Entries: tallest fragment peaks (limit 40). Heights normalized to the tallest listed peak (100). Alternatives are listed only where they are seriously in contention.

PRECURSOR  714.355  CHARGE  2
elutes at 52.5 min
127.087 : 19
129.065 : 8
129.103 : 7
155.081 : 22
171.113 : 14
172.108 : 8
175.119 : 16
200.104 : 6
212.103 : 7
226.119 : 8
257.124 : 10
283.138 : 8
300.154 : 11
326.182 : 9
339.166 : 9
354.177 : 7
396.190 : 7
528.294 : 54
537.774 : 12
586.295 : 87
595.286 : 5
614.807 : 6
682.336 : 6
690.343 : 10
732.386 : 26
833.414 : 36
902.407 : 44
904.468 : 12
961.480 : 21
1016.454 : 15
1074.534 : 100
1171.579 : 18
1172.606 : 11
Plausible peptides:
#1 GAAGPP[+15.9949]GATGFPGAAGR [strong, 90%]
Modifications: oxidation on P6; Elemental formula: C61H94N20O20; Intensity explained: 78%; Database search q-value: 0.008; From protein: Collagen alpha-1(I) chain (Col1a1, P02454); Position in protein: 855-871; Protein's organism: Rattus norvegicus; Measured neutral mass: 1426.695 Da; Order not fixed by the main ion series: G1-A2, G10-F11, P12-G16
Assigned peaks: int GP-CO at 127.087 | b2 at 129.065 | int GP at 155.081 | a3 at 172.108 | y1 at 175.119 | b3 at 200.104 | int AGP at 226.119 | b4 at 257.124 | a5 at 326.182 | int AGPP[+15.9949] at 339.166 | b5 at 354.177 | y6 at 528.294 | y12 2+ at 537.774 | y13 2+ at 586.295 | b8 at 595.286 | y14 2+ at 614.807 | y8 at 732.386 | y9 at 833.414 | y10 at 904.468 | y11 at 961.480 | y12 at 1074.534 | y13 at 1171.579

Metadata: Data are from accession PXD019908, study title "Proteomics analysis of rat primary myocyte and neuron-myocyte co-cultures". Sample: Rattus norvegicus. Conditions of this sample: material: neonatal cardiomyocyte and sympathetic neuron co-culture cells; treatment: co-culture with sympathetic stellate neurons. Proteolysis was carried out with trypsin. Instrument used: Q Exactive.